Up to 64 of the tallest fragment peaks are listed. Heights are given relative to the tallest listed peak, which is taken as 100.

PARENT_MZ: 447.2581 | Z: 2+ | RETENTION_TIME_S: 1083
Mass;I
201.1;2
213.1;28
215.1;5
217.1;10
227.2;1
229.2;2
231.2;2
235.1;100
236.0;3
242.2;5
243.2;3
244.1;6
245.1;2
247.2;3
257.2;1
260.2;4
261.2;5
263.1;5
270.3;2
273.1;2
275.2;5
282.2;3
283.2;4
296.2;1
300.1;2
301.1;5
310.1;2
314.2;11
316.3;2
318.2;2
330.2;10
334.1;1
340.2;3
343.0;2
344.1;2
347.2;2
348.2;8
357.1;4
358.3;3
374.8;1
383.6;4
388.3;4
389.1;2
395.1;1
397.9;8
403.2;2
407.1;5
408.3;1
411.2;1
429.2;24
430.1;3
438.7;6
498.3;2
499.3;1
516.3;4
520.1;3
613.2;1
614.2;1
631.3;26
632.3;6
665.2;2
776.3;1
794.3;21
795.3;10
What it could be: {"VYDQLKK": "very strong"}
Modified residues: none
Molecular formula: C41H68N10O12
Theoretical neutral mass: 892.5018 Da
Explained intensity: 47%
Cleavages seen: 5 of 6
Protein: Putative ABC transporter substrate-binding lipoprotein YhfQ (yhfQ, C0SP94)
Position in protein: 126-132
Organism: Bacillus subtilis
Residues the ladder does not order: none
Identified fragments:
a2: 235.1
b2: 263.1
y2: 275.2
y3: 388.3
y6²⁺: 397.9
y4: 516.3
y5: 631.3
y5 13C: 632.3
y6: 794.3
y6 13C: 795.3

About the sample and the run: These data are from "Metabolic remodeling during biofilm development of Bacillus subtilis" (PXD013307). The origin of the sample is Bacillus subtilis subsp. subtilis NCIB 3610 = ATCC 6051 = DSM 10. Proteolysis was carried out with trypsin. Fragmentation by HCD. Fragment masses are of low resolution, good to about 0.5 m/z.